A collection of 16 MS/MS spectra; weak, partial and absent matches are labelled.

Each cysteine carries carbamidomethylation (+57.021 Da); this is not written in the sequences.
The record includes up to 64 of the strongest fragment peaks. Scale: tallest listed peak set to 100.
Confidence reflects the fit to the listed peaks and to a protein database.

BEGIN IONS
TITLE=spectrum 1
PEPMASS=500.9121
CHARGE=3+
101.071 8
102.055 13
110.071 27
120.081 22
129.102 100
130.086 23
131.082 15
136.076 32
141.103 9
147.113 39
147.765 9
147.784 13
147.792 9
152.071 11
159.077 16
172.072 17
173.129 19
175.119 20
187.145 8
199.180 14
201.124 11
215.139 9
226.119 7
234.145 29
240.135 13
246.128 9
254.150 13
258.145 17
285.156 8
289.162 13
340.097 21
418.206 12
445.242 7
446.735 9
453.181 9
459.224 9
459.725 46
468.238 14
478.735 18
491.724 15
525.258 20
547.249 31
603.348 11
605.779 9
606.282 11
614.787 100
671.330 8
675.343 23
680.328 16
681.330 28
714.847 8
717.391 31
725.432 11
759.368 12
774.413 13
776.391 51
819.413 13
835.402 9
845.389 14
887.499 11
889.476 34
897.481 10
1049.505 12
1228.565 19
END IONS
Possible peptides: no peptide assigned

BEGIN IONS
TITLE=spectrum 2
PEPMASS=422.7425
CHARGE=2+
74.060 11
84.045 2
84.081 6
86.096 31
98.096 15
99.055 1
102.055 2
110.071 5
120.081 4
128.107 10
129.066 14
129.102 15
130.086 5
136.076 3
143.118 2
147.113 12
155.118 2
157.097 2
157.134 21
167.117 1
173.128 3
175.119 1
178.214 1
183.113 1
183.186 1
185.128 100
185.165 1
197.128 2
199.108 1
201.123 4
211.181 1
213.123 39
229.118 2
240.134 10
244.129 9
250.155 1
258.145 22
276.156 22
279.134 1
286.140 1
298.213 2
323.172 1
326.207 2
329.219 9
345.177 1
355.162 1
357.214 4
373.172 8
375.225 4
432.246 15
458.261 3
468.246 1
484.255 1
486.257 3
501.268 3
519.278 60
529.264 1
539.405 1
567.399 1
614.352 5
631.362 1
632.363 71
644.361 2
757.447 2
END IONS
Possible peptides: {"(+42.01)-GILSVN(+0.98)AK": "99%"}
Explained intensity: 64%
Fragment annotation:
| m/z | ion |
|---|---|
| 84.081 | immonium K-17 |
| 86.096 | immonium L/I |
| 129.102 | y1-18 |
| 130.086 | y1-17 |
| 147.113 | y1 |
| 185.128 | a2 |
| 201.123 | y2-17 |
| 213.123 | b2 |
| 286.140 | VN(+0.98)A internal |
| 298.213 | a3 |
| 326.207 | b3 |
| 373.172 | SVN(+0.98)A internal |
| 432.246 | y4 |
| 501.268 | y5-18 |
| 519.278 | y5 |
| 614.352 | y6-18 |
| 632.363 | y6 |

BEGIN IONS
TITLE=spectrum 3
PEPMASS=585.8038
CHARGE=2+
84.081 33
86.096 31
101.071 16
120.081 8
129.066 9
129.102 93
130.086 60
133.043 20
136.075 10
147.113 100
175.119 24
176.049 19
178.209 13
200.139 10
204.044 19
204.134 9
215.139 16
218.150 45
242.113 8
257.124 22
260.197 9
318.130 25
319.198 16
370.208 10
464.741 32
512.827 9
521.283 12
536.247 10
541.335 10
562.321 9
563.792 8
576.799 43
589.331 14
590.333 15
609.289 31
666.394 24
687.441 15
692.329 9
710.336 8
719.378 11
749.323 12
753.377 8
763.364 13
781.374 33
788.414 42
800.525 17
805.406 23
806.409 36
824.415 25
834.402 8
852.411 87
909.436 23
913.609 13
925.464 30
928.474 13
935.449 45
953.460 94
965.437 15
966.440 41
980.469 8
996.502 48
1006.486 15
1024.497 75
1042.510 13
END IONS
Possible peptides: none found

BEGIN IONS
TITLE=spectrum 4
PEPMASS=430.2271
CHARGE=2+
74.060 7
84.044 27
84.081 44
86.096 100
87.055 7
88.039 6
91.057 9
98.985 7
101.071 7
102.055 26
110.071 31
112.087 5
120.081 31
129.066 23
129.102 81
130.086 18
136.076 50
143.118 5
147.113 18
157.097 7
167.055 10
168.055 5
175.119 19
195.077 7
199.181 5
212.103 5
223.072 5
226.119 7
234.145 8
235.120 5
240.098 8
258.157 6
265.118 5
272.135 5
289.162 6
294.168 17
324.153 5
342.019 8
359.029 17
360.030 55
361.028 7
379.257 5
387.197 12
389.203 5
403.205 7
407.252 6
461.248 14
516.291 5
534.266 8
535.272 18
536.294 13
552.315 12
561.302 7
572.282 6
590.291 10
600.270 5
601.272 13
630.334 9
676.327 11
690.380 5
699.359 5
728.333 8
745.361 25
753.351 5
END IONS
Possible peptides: unassigned

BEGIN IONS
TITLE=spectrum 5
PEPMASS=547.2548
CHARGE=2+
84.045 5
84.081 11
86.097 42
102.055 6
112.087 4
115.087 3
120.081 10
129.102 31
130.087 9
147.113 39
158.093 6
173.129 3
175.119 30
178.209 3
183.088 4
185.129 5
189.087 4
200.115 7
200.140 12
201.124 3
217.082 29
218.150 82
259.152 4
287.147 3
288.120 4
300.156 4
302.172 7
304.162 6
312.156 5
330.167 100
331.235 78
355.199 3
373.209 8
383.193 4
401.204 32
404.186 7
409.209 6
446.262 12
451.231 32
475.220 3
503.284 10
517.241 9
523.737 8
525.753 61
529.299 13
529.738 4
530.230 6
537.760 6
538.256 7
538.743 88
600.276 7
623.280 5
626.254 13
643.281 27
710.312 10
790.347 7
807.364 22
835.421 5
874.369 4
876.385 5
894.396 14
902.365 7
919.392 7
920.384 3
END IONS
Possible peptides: {"(+42.01)-RSPSGDFER selected as M+1": "90%"}
Explained intensity: 16%
Fragment annotation:
| m/z | ion |
|---|---|
| 84.045 | immonium E-18 |
| 102.055 | immonium E |
| 112.087 | immonium R-17 |
| 120.081 | immonium F |
| 158.093 | y1-17 |
| 175.119 | y1 |
| 304.162 | y2 |
| 404.186 | y7^2+ |
| 451.231 | y3 |
| 623.280 | y5 |
| 710.312 | y6 |
| 807.364 | y7 |
| 876.385 | y8-18 |
| 894.396 | y8 |

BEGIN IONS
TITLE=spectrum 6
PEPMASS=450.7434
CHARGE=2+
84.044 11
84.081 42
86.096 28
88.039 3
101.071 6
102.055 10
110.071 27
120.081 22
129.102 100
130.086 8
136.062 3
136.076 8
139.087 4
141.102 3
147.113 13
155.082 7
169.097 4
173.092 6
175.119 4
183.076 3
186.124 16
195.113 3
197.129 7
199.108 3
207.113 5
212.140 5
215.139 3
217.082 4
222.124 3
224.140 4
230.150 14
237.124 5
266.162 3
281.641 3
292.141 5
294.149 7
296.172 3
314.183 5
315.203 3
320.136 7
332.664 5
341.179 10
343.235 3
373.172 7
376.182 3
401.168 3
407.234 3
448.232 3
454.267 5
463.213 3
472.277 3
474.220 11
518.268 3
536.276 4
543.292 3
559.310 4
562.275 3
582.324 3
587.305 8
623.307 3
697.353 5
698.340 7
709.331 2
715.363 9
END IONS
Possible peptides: not identified

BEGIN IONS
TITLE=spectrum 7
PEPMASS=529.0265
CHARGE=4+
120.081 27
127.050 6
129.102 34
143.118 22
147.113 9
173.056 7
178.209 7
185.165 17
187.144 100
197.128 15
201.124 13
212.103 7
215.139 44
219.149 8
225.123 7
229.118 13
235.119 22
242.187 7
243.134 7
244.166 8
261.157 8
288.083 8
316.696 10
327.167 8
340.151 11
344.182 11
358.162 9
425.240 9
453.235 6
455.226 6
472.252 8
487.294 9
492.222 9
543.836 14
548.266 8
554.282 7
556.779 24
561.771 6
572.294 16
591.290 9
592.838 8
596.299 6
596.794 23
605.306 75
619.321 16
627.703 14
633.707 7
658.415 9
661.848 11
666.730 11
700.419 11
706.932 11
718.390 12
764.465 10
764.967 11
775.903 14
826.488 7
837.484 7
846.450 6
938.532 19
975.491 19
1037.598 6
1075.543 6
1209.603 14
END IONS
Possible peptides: not identified

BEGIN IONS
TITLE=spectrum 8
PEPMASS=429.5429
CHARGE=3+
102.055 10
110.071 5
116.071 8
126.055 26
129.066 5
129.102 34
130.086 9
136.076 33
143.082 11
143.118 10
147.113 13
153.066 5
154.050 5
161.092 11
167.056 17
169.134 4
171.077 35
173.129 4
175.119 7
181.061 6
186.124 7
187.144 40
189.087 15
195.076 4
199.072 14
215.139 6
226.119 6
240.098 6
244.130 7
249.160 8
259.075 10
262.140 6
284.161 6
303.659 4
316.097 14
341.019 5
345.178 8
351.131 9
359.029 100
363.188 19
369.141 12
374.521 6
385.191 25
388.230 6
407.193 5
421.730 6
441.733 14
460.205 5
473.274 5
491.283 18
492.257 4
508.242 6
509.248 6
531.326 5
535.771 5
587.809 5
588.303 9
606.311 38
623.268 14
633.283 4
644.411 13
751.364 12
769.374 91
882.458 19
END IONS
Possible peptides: {"(+42.01)-GAYAIYKSEN(+0.98)K": "90%"}
Explained intensity: 45%
Fragment annotation:
| m/z | ion |
|---|---|
| 102.055 | immonium E |
| 129.102 | y1-18 |
| 130.086 | y1-17 |
| 136.076 | immonium Y |
| 143.082 | a2 |
| 147.113 | y1 |
| 153.066 | b2-18 |
| 171.077 | b2 |
| 244.130 | y2-18 |
| 262.140 | y2 |
| 303.659 | y5^2+ |
| 345.178 | KSE internal |
| 385.191 | y6^2+ |
| 441.733 | y7^2+ |
| 460.205 | y4-18 |
| 508.242 | YKSE internal |
| 588.303 | y5-18 |
| 606.311 | y5 |
| 751.364 | y6-18 |
| 769.374 | y6 |
| 882.458 | y7 |

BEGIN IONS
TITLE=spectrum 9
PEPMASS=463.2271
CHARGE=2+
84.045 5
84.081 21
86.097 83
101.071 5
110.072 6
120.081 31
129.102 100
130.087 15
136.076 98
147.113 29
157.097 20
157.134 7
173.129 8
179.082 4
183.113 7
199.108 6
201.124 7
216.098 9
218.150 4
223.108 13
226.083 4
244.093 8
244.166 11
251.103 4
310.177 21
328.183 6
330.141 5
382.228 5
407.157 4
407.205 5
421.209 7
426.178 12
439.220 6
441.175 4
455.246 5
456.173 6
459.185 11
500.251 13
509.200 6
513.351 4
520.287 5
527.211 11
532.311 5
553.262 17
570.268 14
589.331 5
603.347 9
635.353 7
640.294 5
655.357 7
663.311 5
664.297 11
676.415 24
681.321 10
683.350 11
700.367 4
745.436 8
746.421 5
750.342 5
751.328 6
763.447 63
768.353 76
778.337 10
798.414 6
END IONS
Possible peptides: {"(+42.01)-NSKQDYK selected as M+1": "99%"}
Explained intensity: 38%
Fragment annotation:
| m/z | ion |
|---|---|
| 84.045 | immonium Q-17 |
| 84.081 | immonium K-17 |
| 101.071 | immonium Q |
| 129.102 | y1-18 |
| 130.087 | y1-17 |
| 136.076 | immonium Y |
| 147.113 | y1 |
| 216.098 | a2 |
| 226.083 | b2-18 |
| 244.093 | b2 |
| 310.177 | y2 |
| 407.157 | QDY internal |
| 500.251 | b4 |
| 553.262 | y4 |
| 750.342 | a6 |
| 778.337 | b6 |

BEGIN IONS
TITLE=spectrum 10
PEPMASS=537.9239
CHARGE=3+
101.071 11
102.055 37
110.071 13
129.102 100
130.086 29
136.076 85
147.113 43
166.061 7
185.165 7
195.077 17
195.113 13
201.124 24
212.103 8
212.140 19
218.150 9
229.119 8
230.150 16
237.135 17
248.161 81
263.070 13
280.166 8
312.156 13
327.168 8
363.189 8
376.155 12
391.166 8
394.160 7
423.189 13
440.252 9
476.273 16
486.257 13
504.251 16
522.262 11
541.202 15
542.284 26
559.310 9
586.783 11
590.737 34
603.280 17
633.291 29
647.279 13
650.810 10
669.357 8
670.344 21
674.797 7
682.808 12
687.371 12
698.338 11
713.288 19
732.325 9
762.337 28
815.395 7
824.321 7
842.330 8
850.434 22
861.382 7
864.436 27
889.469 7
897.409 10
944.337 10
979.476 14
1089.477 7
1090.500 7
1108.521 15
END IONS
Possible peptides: not identified

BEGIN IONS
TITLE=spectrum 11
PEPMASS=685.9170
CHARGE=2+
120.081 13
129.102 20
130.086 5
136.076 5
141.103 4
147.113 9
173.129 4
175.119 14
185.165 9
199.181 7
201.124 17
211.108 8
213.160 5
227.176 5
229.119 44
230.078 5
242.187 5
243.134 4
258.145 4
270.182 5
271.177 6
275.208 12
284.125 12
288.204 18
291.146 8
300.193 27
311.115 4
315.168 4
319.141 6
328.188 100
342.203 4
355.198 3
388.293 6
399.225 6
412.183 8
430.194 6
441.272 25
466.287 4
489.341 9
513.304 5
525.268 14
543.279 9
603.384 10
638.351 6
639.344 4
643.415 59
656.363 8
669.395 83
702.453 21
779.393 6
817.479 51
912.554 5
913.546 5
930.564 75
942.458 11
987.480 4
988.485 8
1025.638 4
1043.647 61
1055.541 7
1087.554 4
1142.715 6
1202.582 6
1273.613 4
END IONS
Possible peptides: not identified

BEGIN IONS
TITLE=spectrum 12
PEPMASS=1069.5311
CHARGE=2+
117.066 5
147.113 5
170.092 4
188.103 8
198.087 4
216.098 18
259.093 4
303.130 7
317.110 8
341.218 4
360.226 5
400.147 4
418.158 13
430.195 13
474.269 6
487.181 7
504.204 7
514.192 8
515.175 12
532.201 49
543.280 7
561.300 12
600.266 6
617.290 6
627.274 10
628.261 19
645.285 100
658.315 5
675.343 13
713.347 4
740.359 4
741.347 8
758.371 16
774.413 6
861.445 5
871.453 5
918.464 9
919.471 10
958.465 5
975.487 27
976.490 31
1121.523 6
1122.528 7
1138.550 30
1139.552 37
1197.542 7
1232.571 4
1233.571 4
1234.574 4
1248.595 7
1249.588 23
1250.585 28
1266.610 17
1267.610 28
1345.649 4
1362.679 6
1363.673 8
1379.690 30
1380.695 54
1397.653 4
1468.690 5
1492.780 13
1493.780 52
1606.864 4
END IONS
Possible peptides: no peptide assigned

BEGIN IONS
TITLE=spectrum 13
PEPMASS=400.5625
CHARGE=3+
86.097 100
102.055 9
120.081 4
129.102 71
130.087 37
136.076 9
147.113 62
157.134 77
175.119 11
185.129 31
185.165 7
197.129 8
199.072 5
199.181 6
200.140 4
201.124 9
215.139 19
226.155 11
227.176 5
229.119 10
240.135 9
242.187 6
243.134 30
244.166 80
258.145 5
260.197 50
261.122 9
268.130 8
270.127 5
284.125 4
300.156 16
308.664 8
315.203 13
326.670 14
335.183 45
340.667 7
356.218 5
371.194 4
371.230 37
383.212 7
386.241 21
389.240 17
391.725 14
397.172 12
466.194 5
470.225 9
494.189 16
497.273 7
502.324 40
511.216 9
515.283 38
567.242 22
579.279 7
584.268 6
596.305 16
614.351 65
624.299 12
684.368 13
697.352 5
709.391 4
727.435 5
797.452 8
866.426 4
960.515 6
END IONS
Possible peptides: {"(+42.01)-KSLKN(+0.98)PNDIK": "85%", "something else": "15%"}
Explained intensity: 39%
Fragment annotation:
| m/z | ion |
|---|---|
| 86.097 | immonium L/I |
| 129.102 | y1-18 |
| 130.087 | y1-17 |
| 147.113 | y1 |
| 240.135 | b2-18 |
| 242.187 | y2-18 |
| 258.145 | b2 |
| 260.197 | y2 |
| 371.230 | b3 |
| 515.283 | y9^2+ |
| 614.351 | b5 |

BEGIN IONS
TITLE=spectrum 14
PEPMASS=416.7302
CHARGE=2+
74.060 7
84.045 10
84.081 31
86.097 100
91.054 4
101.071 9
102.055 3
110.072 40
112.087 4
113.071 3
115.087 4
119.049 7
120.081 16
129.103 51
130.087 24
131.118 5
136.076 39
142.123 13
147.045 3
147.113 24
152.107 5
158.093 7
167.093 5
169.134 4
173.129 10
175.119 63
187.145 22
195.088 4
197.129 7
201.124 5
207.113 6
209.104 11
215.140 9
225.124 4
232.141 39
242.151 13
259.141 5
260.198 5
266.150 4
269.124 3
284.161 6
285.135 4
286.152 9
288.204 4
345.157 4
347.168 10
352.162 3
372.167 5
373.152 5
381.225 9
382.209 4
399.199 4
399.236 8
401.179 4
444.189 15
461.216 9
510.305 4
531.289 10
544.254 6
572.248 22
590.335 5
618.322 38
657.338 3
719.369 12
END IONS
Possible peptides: unidentified

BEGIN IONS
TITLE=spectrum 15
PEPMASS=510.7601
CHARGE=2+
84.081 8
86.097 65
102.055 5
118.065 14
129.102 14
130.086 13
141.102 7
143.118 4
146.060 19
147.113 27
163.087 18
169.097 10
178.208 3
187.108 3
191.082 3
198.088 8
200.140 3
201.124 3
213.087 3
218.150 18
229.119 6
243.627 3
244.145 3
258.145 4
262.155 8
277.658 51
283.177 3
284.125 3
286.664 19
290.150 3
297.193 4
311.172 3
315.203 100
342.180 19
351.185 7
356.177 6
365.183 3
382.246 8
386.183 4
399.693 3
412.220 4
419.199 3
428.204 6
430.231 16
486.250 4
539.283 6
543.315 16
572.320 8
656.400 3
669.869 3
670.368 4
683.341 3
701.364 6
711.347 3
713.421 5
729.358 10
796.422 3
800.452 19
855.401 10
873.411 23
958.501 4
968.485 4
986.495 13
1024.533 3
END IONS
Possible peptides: {"SVKN(+0.98)ELN(+0.98)SK": "60%", "SVKN(+0.98)ELNSK selected as M+1": "30%"}
Fragment annotation (top candidate):
| m/z | ion |
|---|---|
| 84.081 | immonium K-17 |
| 86.097 | immonium L/I |
| 102.055 | immonium E |
| 129.102 | y1-18 |
| 130.086 | y1-17 |
| 147.113 | y1 |
| 169.097 | b2-18 |
| 187.108 | b2 |
| 297.193 | b3-18 |
| 315.203 | b3 |
| 412.220 | b4-18 |
| 430.231 | b4 |
| 486.250 | KN(+0.98)EL internal |

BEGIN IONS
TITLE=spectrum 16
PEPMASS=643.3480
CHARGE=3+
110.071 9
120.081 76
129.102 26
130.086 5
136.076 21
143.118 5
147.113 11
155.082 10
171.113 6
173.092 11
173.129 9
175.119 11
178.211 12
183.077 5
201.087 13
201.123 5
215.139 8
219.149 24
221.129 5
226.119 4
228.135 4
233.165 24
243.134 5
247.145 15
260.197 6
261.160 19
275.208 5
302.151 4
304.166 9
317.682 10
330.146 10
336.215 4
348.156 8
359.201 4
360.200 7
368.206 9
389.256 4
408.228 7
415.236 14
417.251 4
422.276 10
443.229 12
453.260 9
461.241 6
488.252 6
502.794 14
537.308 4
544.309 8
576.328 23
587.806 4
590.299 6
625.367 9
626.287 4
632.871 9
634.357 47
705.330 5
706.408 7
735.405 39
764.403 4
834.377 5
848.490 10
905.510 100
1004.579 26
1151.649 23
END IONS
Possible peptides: {"(+42.01)-SGKEAFIFVGITPDFKK selected as M+2": "90%"}
Explained intensity: 78%
Fragment annotation:
| m/z | ion |
|---|---|
| 120.081 | immonium F |
| 129.102 | y1-18 |
| 130.086 | y1-17 |
| 143.118 | GI-28 internal |
| 147.113 | y1 |
| 171.113 | GI internal |
| 173.092 | EA-28 internal |
| 183.077 | EA-18 internal |
| 201.087 | EA internal |
| 215.139 | IT internal |
| 219.149 | FV-28 internal |
| 233.165 | FI-28 internal |
| 247.145 | FV internal |
| 261.160 | FI internal |
| 275.208 | y2 |
| 304.166 | FVG internal |
| 317.682 | y5^2+ |
| 330.146 | EAF-18 internal |
| 348.156 | EAF internal |
| 359.201 | y6-18^2+ |
| 368.206 | y6^2+ |
| 408.228 | FIF internal |
| 417.251 | IFVG internal |
| 422.276 | y3 |
| 453.260 | y8^2+ |
| 461.241 | EAFI internal |
| 488.252 | PDFK internal |
| 502.794 | y9^2+ |
| 537.308 | y4 |
| 576.328 | y10^2+ |
| 587.806 | b11-17^2+ |
| 632.871 | y11^2+ |
| 634.357 | y5 |
| 706.408 | y12^2+ |
| 735.405 | y6 |
| 848.490 | y7 |
| 905.510 | y8 |
| 1004.579 | y9 |
| 1151.649 | y10 |

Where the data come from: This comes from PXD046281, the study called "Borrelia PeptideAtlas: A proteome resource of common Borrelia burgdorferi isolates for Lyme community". Taxonomy: Borreliella burgdorferi.